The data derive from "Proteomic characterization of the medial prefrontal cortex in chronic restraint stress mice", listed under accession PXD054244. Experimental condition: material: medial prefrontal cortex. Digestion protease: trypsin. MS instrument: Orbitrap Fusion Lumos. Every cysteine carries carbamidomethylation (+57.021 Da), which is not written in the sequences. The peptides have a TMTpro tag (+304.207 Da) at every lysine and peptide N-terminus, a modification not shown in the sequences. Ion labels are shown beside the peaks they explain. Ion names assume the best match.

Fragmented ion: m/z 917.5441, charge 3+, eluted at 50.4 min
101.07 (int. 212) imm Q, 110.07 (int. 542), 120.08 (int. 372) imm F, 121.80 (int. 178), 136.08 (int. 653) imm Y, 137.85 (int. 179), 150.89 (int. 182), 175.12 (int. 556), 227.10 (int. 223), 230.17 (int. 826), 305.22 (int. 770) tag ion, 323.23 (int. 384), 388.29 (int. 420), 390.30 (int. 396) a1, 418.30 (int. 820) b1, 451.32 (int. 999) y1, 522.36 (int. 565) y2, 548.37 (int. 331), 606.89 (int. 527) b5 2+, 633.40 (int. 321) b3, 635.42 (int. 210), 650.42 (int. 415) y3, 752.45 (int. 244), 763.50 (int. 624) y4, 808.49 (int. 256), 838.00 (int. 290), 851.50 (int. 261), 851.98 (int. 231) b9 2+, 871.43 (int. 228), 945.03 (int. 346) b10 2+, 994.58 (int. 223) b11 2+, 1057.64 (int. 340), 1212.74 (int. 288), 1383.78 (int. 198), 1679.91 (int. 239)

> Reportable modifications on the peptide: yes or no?
Negative.

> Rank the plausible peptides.
IQSFKPETYWVLQAK [near certain]

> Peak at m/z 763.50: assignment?
At m/z 763.50 the ion is y4, which denotes the last 4 residues (LQAK), charge 1+.

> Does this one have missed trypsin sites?
Missed sites: 0.